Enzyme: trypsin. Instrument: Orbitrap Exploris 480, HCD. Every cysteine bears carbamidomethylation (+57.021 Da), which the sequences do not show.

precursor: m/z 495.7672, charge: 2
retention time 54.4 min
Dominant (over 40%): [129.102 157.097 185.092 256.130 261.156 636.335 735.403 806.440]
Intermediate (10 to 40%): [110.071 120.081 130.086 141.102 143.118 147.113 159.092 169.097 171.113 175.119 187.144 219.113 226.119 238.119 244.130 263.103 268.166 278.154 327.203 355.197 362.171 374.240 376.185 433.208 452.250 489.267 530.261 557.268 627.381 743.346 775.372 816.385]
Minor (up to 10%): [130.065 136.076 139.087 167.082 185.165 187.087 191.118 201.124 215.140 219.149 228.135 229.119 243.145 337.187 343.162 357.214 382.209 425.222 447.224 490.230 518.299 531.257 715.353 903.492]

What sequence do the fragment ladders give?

From precursor m/z 495.7672 and charge 2+, the neutral mass comes to 989.520 Da.

y-ion series, C-terminus onward, starting at 19.018 (water plus a proton):
y1 147.113: +128.095 = K
y2 261.156: +114.043 = N
y3 374.240: +113.084 = L/I
y4 489.267: +115.027 = D
y5 636.335: +147.068 = F
y6 735.403: +99.068 = V
y7 806.440: +71.037 = A
y8 903.492: +97.052 = P
How far from the last y ion to MH+? 87.04 = S

We read the b series from the N-terminus, starting from a proton (1.007):
b2 185.092: +184.085 = a gap that may be P + S (this step gives no order)
b3 256.130: +71.038 = A
b4 355.197: +99.067 = V

The matched peptide is SPAVFDLNK, calculated mass 989.518 Da. The mass differences alone cannot distinguish L from I.

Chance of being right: 0.99
Annotation:
ion	m/z
imm(F)	120.08
y1-H2O	129.10
y1-NH3	130.09
int. PA-CO	141.10
int. AV-CO	143.12
y1	147.11
a2	157.10
b2-H2O	167.08
int. PA	169.10
int. AV	171.11
b2	185.09
int. DL-CO	201.12
a3	228.14
int. DL	229.12
b3-H2O	238.12
y2-H2O	243.15
y2-NH3	244.13
b3	256.13
y2	261.16
int. FD	263.10
int. PAV	268.17
a4	327.20
b4-H2O	337.19
int. DLN	343.16
b4	355.20
y3-NH3	357.21
int. VFD	362.17
y3	374.24
int. FDL	376.19
int. AVFD	433.21
y8++	452.25
y4	489.27
int. FDLN	490.23
int. PAVFD	530.26
y5	636.34
y6	735.40
y7	806.44
y8	903.49